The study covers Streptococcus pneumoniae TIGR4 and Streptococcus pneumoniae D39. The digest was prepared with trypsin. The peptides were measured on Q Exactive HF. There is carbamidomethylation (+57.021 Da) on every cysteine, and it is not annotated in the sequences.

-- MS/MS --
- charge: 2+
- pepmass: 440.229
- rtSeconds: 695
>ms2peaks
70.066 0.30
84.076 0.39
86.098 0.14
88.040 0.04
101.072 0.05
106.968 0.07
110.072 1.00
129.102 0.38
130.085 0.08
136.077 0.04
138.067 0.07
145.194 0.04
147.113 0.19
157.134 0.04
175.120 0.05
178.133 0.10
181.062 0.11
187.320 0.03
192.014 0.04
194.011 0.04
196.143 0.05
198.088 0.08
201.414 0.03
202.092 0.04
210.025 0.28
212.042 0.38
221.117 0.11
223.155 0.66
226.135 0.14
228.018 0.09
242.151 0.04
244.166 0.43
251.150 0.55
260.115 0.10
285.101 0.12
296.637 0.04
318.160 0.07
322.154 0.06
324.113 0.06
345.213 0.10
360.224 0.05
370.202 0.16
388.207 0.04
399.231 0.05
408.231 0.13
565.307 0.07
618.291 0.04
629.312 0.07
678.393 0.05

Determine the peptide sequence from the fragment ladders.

Given a precursor m/z of 440.229 and a charge of 2+, the neutral mass equals 878.443 Da.

y ladder (C-terminus first), start = water + proton (19.018):
y1 147.113: +128.095 = K
y2 244.166: +97.053 = P
y3 345.213: +101.047 = T
y5 629.312: +284.099 = tentatively H + M(+15.99), order unknown
Gap between the last y ion and the whole peptide (MH+): 250.14 = tentatively H + L/I, order unknown

With a proton (1.007) as the starting point, the b ladder from the N-terminus reads:
b2 251.150: +250.143 = tentatively H + L/I, order unknown
b3 388.207: +137.057 = H

From b 388.207, y 345.213 and the neutral mass: 147.04 = M(+15.99)

So far the sequence reads [250.143]HM(ox)TPK, with masses in place of the unread parts.

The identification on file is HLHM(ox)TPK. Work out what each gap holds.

HL accounts for the 250.143 gap (calc. 250.143).
The peptide's calculated mass is 878.443 Da.

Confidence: 99%
Peak assignments: 110.072 immonium H | 223.155 a2 | 251.150 b2 | 244.166 y2 | 129.102 y1-H2O | 70.066 immonium P | 147.113 y1 | 370.202 b3-H2O | 86.098 immonium L/I | 408.231 prec-CH4SO++ | 285.101 internal HM(ox) | 345.213 y3 | 130.085 y1-NH3 | 629.312 y5 | 565.307 y5-CH4SO | 678.393 y6-CH4SO | 388.207 b3